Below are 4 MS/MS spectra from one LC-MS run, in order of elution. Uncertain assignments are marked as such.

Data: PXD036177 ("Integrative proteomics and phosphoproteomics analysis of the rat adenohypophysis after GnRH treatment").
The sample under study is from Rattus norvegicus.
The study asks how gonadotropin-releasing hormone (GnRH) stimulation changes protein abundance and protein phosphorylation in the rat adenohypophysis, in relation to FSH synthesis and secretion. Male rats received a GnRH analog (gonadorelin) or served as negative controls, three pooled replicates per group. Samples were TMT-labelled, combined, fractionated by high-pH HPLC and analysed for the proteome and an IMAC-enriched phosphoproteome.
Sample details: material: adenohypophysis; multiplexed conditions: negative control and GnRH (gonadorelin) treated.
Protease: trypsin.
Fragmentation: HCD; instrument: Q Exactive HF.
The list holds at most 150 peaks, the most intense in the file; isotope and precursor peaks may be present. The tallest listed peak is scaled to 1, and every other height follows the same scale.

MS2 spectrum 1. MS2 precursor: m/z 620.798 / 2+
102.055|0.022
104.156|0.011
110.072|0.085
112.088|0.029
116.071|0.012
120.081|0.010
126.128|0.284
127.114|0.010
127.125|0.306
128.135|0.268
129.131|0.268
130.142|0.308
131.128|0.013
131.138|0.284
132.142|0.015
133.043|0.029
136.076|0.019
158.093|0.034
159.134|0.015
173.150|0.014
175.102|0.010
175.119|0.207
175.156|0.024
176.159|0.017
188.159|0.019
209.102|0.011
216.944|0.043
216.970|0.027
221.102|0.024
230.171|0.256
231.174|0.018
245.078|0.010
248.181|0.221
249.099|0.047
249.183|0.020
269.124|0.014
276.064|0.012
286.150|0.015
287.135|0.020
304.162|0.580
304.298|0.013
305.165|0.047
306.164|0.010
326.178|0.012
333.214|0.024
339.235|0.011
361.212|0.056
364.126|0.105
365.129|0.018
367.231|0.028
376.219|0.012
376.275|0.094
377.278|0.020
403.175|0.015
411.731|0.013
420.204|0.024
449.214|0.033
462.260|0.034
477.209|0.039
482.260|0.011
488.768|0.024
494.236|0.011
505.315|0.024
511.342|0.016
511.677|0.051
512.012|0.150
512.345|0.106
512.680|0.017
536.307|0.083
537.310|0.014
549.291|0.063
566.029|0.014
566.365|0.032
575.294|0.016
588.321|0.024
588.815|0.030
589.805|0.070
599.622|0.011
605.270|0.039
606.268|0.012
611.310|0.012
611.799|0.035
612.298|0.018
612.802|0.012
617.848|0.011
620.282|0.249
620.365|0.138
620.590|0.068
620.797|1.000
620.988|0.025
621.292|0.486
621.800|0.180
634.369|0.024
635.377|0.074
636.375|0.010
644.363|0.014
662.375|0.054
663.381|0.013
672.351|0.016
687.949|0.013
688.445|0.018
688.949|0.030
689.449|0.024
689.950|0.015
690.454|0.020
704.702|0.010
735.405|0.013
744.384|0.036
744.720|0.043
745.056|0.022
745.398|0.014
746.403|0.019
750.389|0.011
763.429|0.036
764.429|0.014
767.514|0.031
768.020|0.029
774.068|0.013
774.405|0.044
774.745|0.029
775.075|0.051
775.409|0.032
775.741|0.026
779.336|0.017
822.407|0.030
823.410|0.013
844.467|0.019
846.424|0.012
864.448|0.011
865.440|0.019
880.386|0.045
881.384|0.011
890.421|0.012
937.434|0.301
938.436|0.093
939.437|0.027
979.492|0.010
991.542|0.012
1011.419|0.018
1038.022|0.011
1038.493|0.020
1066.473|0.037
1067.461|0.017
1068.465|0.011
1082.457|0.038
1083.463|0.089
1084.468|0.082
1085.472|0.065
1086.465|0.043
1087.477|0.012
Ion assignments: y1 +R at 175.119 | y2 +E at 304.162 | y6 at 779.336 | y7 +T at 880.386 | b1 +[TMT6plex]-M at 361.212 | b2 +T at 462.260 | b3 +S at 549.291 | b4 +I at 662.375 | b5 +C[Carbamidomethyl] at 822.407 | b6 +D at 937.434 | b7 +E at 1066.473 | y1-NH3 at 158.093 | y2-H2O at 286.150 | y2-NH3 at 287.135 | b4-H2O at 644.363 | a1 at 333.214 | prec-H2O++ at 611.799 | prec++ at 620.797 | immonium E at 102.055 | immonium R-NH3 at 112.088 | immonium C(cam) at 133.043 | whole tag at 230.171 | reporter ion at 126.128 | reporter ion at 127.125 | reporter ion at 128.135 | reporter ion at 129.131 | reporter ion at 130.142 | reporter ion at 131.138 | reporter ion iso1 at 132.142 | whole tag iso1 at 231.174 | y2 iso1 at 305.165 | prec-H2O++ iso1 at 612.298 | prec-H2O++ iso2 at 612.802 | b4 iso1 at 663.381 | b5 iso1 at 823.410 | y7 iso1 at 881.384 | b6 iso1 at 938.436 | b6 iso2 at 939.437
Sequences that fit: {"[TMT6plex]-MTSIC[Carbamidomethyl]DER": "almost certain"}
Protein's organism: Rattus norvegicus

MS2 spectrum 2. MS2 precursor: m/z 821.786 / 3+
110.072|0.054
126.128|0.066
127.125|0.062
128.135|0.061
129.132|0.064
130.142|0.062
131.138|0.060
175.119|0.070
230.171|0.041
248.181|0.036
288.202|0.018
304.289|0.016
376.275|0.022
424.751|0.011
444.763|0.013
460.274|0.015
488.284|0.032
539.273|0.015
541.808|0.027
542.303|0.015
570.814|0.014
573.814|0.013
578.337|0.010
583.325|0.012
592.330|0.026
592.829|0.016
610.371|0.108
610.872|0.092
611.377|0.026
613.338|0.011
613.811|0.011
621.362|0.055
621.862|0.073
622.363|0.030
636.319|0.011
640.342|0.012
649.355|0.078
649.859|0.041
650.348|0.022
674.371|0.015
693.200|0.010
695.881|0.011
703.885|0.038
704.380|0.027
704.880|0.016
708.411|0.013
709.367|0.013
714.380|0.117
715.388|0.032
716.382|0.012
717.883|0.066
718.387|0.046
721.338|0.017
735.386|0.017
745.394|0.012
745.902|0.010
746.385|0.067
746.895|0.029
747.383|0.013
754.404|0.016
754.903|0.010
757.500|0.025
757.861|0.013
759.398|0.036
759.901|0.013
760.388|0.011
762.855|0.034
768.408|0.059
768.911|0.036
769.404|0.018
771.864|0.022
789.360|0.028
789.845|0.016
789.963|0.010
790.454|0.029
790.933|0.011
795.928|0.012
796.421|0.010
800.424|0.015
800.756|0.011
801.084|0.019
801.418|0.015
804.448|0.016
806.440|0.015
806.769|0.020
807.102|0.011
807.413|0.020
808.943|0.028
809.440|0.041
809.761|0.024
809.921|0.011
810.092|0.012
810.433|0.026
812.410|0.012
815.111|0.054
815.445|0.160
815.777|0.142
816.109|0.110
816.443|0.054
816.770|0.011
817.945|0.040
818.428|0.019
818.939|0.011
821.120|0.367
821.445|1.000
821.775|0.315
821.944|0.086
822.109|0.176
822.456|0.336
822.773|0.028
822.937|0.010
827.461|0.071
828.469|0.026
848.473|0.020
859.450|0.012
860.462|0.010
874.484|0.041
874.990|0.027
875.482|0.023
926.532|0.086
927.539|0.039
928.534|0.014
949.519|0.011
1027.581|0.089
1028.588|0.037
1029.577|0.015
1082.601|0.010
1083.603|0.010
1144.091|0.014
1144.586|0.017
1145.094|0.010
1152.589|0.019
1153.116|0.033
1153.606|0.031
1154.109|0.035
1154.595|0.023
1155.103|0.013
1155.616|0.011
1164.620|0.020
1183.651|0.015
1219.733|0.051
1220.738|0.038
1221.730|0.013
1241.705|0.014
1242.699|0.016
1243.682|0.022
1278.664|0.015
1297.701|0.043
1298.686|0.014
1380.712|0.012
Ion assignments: y1 +R at 175.119 | y4 +ALE at 488.284 | y6 +PE at 714.380 | y7 +L at 827.461 | y8 +V at 926.532 | y9 +T at 1027.581 | y10 +H at 1164.620 | y11 +N at 1278.664 | y14++ +AYT at 807.413 | b3++ +[TMT6plex]-K[TMT6plex]TC[Carbamidomethyl] at 424.751 | b4++ +A at 460.274 | b5 +Y at 1082.601 | b5++ at 541.808 | b6 +T at 1183.651 | b6++ at 592.330 | b7 +N at 1297.701 | b7++ at 649.355 | b8++ +H at 717.883 | b9++ +T at 768.408 | b10++ +V at 817.945 | b11++ +L at 874.484 | b16++ at 1144.091 | y7-H2O at 809.440 | y10-H2O++ at 573.814 | b6-H2O++ at 583.325 | b7-H2O++ at 640.342 | b8-NH3++ at 709.367 | b9-H2O++ at 759.398 | b10-H2O++ at 808.943 | prec-H2O+++ at 815.111 | prec-NH3+++ at 815.445 | prec+++ at 821.120 | immonium H at 110.072 | whole tag at 230.171 | reporter ion at 126.128 | reporter ion at 127.125 | reporter ion at 128.135 | reporter ion at 129.132 | reporter ion at 130.142 | reporter ion at 131.138 | b6++ iso1 at 592.829 | b7++ iso1 at 649.859 | y6 iso1 at 715.388 | b8++ iso1 at 718.387 | b9-H2O++ iso1 at 759.901 | b9++ iso1 at 768.911 | prec-NH3+++ iso1 at 815.777 | prec-NH3+++ iso2 at 816.109 | prec-NH3+++ iso3 at 816.443 | y7 iso1 at 828.469 | b11++ iso1 at 874.990 | y8 iso1 at 927.539 | y9 iso1 at 1028.588 | b5 iso1 at 1083.603 | b16++ iso1 at 1144.586 | b16++ iso2 at 1145.094
Sequences that fit: {"[TMT6plex]-K[TMT6plex]TC[Carbamidomethyl]AYTNHTVLPEALER picked at isotope +2": "almost certain"}

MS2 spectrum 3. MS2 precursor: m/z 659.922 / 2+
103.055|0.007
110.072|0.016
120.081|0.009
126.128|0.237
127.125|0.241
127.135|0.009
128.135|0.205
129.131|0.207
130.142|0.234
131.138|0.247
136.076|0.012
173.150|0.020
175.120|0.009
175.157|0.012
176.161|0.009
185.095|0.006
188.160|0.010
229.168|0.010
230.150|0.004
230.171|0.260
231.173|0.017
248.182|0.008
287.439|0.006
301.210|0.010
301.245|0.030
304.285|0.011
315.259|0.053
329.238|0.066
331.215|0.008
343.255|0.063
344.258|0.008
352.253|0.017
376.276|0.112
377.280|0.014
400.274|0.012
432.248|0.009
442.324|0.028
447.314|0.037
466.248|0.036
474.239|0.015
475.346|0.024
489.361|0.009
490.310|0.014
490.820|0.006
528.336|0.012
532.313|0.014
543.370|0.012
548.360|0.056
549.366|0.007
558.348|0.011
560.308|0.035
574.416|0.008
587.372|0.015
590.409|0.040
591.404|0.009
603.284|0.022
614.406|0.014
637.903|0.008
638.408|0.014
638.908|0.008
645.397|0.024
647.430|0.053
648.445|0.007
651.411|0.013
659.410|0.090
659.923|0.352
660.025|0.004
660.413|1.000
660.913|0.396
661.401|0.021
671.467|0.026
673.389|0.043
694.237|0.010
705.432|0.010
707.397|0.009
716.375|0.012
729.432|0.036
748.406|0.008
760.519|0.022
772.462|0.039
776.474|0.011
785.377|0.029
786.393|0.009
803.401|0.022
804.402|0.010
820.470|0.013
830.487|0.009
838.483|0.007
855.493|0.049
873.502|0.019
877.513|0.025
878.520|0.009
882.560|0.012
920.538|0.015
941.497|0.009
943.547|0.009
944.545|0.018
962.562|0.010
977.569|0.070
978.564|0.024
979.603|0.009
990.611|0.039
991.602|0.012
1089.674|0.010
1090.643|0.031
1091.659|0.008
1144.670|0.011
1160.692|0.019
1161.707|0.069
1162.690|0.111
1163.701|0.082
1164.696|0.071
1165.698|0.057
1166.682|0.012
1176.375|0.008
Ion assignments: y1 +K[TMT6plex] at 376.276 | y2 +L at 489.361 | y3 +T at 590.409 | y4 +D at 705.432 | y5 +A at 776.474 | y6 +T at 877.513 | y7 +L at 990.611 | b1 +[TMT6plex]-V at 329.238 | b2 +L at 442.324 | b3 +T at 543.370 | b4 +A at 614.406 | b5 +D at 729.432 | b6 +T at 830.487 | a1 at 301.245 | prec-NH3++ at 651.411 | prec++ at 659.923 | whole tag at 230.171 | reporter ion at 126.128 | reporter ion at 127.125 | reporter ion at 127.135 | reporter ion at 128.135 | reporter ion at 129.131 | reporter ion at 130.142 | reporter ion at 131.138 | whole tag iso1 at 231.173 | y1 iso1 at 377.280 | y6 iso1 at 878.520
Sequences that fit: {"[TMT6plex]-VLTADTLK[TMT6plex]": "almost certain"}

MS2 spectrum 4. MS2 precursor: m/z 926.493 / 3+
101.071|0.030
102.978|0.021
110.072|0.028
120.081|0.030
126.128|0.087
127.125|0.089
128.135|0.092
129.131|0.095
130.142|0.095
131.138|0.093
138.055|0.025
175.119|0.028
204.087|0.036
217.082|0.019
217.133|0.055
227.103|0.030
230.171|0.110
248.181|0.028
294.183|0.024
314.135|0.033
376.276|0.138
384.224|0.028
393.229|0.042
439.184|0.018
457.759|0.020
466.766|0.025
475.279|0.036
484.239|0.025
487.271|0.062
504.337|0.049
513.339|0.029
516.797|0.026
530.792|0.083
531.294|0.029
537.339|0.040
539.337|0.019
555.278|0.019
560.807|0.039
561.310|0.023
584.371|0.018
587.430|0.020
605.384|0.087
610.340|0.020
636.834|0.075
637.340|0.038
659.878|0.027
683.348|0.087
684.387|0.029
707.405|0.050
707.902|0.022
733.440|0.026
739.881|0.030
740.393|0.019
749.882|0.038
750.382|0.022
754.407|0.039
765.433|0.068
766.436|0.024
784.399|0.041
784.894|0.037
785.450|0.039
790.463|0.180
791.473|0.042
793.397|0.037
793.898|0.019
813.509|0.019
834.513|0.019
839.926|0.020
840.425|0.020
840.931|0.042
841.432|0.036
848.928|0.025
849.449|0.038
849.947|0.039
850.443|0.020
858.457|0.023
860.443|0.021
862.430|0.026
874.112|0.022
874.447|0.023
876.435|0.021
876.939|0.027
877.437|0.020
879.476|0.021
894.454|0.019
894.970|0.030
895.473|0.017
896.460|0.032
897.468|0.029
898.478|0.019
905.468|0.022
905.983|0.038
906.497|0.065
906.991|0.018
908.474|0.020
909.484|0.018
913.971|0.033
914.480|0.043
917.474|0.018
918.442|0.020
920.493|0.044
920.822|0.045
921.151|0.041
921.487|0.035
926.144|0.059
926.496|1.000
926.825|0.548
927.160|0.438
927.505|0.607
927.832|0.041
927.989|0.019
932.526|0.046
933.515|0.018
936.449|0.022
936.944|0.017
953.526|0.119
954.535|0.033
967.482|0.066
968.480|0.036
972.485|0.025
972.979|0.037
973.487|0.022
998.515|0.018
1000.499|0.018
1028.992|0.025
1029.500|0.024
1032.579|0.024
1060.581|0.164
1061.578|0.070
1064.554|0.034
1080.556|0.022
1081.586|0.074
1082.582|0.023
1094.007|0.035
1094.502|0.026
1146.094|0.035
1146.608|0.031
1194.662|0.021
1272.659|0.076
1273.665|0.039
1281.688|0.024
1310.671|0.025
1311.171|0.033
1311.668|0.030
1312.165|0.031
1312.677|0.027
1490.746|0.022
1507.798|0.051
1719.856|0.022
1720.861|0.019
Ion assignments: y1 +K[TMT6plex] at 376.276 | y2 +H at 513.339 | y3 +A at 584.371 | y5 +LH at 834.513 | y14++ at 849.449 | y19++ at 1146.094 | b3 +[TMT6plex]-AAD at 487.271 | b7 at 967.482 | b7++ at 484.239 | b8 +L at 1080.556 | b15++ at 860.443 | b17++ +SD[Cation:Na] at 972.485 | y6-H2O at 953.526 | y14-NH3++ at 840.931 | b16-H2O++ at 894.970 | prec-H2O+++ at 920.493 | prec+++ at 926.496 | immonium H at 110.072 | whole tag at 230.171 | reporter ion at 126.128 | reporter ion at 127.125 | reporter ion at 128.135 | reporter ion at 129.131 | reporter ion at 130.142 | reporter ion at 131.138 | y14-NH3++ iso1 at 841.432 | y14++ iso1 at 849.947 | y14++ iso2 at 850.443 | b16-H2O++ iso1 at 895.473 | prec-H2O+++ iso1 at 920.822 | prec-H2O+++ iso2 at 921.151 | prec-H2O+++ iso3 at 921.487 | prec+++ iso1 at 926.825 | prec+++ iso2 at 927.160 | y6-H2O iso1 at 954.535 | b7 iso1 at 968.480 | b17++ iso1 at 972.979 | b17++ iso2 at 973.487
Sequences that fit: {"[TMT6plex]-AADHVEDLPGALSTLSDLHAHK[TMT6plex], carrying a sodium ion in place of a proton (+21.982 Da) at an undetermined site": "less likely"}